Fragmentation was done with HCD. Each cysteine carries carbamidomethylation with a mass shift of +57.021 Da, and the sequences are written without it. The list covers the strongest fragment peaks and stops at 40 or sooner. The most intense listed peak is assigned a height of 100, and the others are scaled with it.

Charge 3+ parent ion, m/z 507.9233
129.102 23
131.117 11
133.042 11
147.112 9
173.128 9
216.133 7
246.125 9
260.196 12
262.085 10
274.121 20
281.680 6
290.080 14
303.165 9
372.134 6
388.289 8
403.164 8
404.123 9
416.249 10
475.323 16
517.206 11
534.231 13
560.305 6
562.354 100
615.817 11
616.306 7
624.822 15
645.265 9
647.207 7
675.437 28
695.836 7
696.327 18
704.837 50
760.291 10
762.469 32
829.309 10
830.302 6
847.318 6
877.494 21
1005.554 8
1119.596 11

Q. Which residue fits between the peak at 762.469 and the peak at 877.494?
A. Delta = 115.025; match: aspartate (D) (residue mass 115.027).

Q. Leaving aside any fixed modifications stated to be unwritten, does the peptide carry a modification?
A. No modification to report.

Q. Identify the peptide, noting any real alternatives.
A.
* ICENQDSISSKLK (99%)

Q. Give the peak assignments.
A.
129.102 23 y1-H2O
131.117 11 unassigned
133.042 11 imm. C(cam)
147.112 9 y1
173.128 9 unassigned
216.133 7 int. SK
246.125 9 a2
260.196 12 y2
262.085 10 int. CE-CO
274.121 20 b2
281.680 6 y5++
290.080 14 int. CE
303.165 9 int. SSK
372.134 6 unassigned
388.289 8 y3
403.164 8 b3
404.123 9 int. CEN
416.249 10 int. ISSK
475.323 16 y4
517.206 11 b4
534.231 13 unassigned
560.305 6 y10++
562.354 100 y5
615.817 11 y11-H2O++
616.306 7 y11-NH3++
624.822 15 y11++
645.265 9 b5
647.207 7 unassigned
675.437 28 y6
695.836 7 y12-H2O++
696.327 18 y12-NH3++
704.837 50 y12++
760.291 10 b6
762.469 32 y7
829.309 10 b7-H2O
830.302 6 b7-NH3
847.318 6 b7
877.494 21 y8
1005.554 8 y9
1119.596 11 y10